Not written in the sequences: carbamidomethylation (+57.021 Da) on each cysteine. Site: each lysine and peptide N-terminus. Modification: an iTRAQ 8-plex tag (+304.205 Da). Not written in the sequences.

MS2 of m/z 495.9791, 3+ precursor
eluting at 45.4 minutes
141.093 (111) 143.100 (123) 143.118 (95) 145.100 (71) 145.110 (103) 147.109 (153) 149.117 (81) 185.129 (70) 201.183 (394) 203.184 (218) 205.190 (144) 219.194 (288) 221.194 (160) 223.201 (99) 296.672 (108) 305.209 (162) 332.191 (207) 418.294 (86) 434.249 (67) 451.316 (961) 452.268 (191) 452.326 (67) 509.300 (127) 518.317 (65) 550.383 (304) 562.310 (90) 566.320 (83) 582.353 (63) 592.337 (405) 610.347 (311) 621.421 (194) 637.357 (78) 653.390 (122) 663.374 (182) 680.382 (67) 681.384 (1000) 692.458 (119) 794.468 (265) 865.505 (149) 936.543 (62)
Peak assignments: 185.129 (int AI); 305.209 (intact tag); 451.316 (y1); 509.300 (b2); 550.383 (y2); 582.353 (a3); 592.337 (b3-18); 610.347 (b3); 621.421 (y3); 653.390 (a4); 663.374 (b4-18); 681.384 (b4); 692.458 (y4); 794.468 (b5); 865.505 (b6); 936.543 (b7)
Shortlist:
- FGTAIAAVK, probability 99%
PTMs: only the fixed ones; Precursor mass error: -1.4 ppm; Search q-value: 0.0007; Organism: Homo sapiens; Residues the ladder does not order: F1-G2

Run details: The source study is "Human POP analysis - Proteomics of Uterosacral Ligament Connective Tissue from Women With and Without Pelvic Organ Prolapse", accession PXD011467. Sample organism: Homo sapiens. Sample details: material: uterosacral ligament connective tissue. For digestion, trypsin was used. Measurements were performed with Q Exactive as the instrument.